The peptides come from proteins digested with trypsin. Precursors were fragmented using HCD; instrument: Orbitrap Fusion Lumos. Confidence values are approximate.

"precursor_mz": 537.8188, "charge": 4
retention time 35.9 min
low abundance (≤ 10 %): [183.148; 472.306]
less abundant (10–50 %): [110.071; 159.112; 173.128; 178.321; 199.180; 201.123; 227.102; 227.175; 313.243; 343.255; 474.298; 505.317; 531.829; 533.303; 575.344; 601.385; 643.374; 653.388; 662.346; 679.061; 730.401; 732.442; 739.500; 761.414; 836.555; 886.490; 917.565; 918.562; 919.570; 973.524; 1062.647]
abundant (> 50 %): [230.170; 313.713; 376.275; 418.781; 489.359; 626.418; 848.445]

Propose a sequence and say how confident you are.
ISGNNK(tmt)GVSPEPIHLK(tmt)
Reliability: 99%
Competing matches: nothing close

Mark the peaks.
110.07 [H immonium], 173.13 [a2+], 201.12 [b2+], 227.10 [internal PE], 230.17 [tag ion], 313.71 [y3++], 376.28 [y1+], 418.78 [y5++], 472.31 [internal NK(tmt)], 474.30 [y6-H2O++], 489.36 [y2+], 531.83 [y7++], 575.34 [y8++], 601.39 [internal K(tmt)GVS], 626.42 [y3+], 643.37 [internal GNNK(tmt)], 653.39 [y10++], 679.06 [y15+++], 739.50 [y4+], 836.56 [y5+], 1062.65 [y7+]

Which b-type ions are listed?
b2.

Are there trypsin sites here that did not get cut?
1 found, after K6.

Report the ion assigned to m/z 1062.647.
m/z 1062.647 corresponds to y7+, i.e. the last 7 residues (PEPIHLK), charge 1+.

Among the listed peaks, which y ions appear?
y1, y2, y3, y4, y5, y7, y8, y10 and y15.